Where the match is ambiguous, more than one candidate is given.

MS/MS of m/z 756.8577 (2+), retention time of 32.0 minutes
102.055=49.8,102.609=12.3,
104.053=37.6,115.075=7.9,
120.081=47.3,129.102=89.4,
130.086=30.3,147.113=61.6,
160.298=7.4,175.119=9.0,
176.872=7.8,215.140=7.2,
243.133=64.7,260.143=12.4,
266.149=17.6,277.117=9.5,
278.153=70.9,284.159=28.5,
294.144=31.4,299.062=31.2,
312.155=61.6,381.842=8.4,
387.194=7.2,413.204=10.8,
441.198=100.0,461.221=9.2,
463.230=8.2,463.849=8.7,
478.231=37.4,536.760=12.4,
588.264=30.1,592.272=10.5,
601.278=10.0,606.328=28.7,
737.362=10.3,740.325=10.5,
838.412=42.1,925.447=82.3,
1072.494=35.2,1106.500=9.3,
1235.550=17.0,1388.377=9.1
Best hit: [Gln->pyro-Glu]-QSLEFSTMKAEMK
Assignment confidence: 99%
Other contenders: n/a
Calculated mass: 1511.7000 Da
Precursor error: +0.6 ppm
Matched intensity: 85%
Cleavages seen: 10 of 12
Organism: Homo sapiens
Observed mass: 1511.701 Da
Order taken from the database: Q1-L3
Peak annotations: E immonium at 102.055 | M immonium at 104.053 | F immonium at 120.081 | y1-H2O at 129.102 | y1-NH3 at 130.086 | y1 at 147.113 | int. LE-CO at 215.140 | int. LE at 243.133 | y2-H2O at 260.143 | int. EF at 277.117 | y2 at 278.153 | a3 at 284.159 | b3-H2O at 294.144 | b3 at 312.155 | a4 at 413.204 | b4 at 441.198 | y8²⁺ at 463.230 | y4 at 478.231 | y9²⁺ at 536.760 | b5 at 588.264 | y10-H2O²⁺ at 592.272 | y10²⁺ at 601.278 | y5 at 606.328 | y6 at 737.362 | y7 at 838.412 | y8 at 925.447 | b10 at 1106.500 | b11 at 1235.550

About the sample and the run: The sample derives from Homo sapiens. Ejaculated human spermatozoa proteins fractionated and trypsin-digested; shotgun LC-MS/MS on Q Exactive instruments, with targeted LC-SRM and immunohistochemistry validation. Recorded for this sample: material: ejaculated spermatozoa. Method used for fragmentation: HCD.